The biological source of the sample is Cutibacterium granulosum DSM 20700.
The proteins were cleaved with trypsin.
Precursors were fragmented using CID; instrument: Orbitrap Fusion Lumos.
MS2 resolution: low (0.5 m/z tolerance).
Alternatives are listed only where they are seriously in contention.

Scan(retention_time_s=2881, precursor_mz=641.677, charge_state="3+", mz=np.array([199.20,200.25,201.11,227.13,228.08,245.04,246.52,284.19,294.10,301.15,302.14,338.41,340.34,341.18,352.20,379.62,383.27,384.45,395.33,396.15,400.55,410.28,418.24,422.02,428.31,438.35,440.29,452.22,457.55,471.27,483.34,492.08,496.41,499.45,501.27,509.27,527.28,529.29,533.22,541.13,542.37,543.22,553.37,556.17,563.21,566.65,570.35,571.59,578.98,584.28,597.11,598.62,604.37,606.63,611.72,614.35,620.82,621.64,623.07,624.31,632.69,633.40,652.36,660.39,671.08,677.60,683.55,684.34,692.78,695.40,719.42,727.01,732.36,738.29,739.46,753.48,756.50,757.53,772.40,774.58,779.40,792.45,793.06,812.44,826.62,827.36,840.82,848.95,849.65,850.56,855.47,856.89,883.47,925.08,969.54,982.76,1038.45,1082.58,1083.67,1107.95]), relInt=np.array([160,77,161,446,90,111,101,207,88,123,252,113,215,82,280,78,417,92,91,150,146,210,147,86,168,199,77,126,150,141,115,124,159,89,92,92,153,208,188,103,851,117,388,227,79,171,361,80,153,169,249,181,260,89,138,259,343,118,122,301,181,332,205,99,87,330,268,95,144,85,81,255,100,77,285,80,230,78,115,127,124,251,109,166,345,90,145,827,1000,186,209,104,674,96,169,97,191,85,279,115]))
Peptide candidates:
1. IIIMVLENHQQADGSVR (very high, 99%)
Modified residues: none | Calculated monoisotopic mass: 1922.0044 Da | Bond coverage: 11 of 16 | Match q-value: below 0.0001 | Protein match: Serine--tRNA ligase (serS, U1ETA8) | Protein positions: 389-405 | Precursor neutral mass: 1922.009 Da | Residues the ladder does not order: H9-Q10, G14-R17
Identified fragments: [(418.24, "y4"), (533.22, "y5"), (604.37, "y6"), (732.36, "y7"), (499.45, "y9^2+"), (620.82, "y11^2+"), (677.60, "y12^2+"), (727.01, "y13^2+"), (792.45, "y14^2+"), (848.95, "y15^2+"), (227.13, "b2"), (340.34, "b3"), (471.27, "b4"), (570.35, "b5"), (683.55, "b6"), (812.44, "b7"), (660.39, "b11^2+"), (753.48, "b13^2+"), (199.20, "a2")]